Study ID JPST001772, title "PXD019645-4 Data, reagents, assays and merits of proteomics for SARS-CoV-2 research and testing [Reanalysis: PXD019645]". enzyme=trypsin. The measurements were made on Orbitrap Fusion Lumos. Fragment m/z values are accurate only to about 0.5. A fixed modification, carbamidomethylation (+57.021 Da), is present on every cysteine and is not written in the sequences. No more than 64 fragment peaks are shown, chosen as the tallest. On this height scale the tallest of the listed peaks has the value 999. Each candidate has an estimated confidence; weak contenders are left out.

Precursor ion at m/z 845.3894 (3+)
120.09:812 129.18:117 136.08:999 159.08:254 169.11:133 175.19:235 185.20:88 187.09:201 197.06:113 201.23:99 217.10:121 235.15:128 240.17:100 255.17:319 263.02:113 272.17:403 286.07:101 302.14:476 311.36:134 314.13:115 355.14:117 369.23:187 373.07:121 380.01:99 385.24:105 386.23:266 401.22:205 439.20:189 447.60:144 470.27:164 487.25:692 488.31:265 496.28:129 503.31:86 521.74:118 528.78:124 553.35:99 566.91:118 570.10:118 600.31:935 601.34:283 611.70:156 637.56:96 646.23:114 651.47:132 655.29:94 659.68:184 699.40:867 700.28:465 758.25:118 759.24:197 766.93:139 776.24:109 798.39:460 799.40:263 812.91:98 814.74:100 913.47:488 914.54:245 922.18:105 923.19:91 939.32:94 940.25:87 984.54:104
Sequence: QDEKCDYYFSVDADVVLTNPR
Reliability: 0.99
Next best: none close
PTMs: only the fixed ones
Elemental formula: C110H164N28O39S
Calculated monoisotopic mass: 2533.1431 Da
Precursor mass error: +1.3 ppm
Intensity explained: 62%
Cleavages seen: 11 of 20
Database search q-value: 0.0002
Precursor neutral mass: 2533.146 Da
Order not fixed by the main ion series: Q1-E3, K4-D6, Y8-D12, D14-V15
Fragment matches: 175.19 [y(1) +R], 272.17 [y(2) +P], 386.23 [y(3) +N], 487.25 [y(4) +T], 600.31 [y(5) +L], 699.40 [y(6) +V], 913.47 [y(8) +DV], 984.54 [y(9) +A], 373.07 [b(3) +QDE], 776.24 [b(6) +KCD], 939.32 [b(7) +Y], 255.17 [y(2)-NH3], 355.14 [b(3)-H2O], 758.25 [b(6)-H2O], 759.24 [b(6)-NH3], 766.93 [b(12)-H2O 2+], 470.27 [y(4)-NH3 or b(7) 2+], 798.39 [y(7) or y(14) 2+], 120.09 [imm. F], 136.08 [imm. Y], 488.31 [y(4) isotope], 601.34 [y(5) isotope], 700.28 [y(6) isotope], 914.54 [y(8) isotope]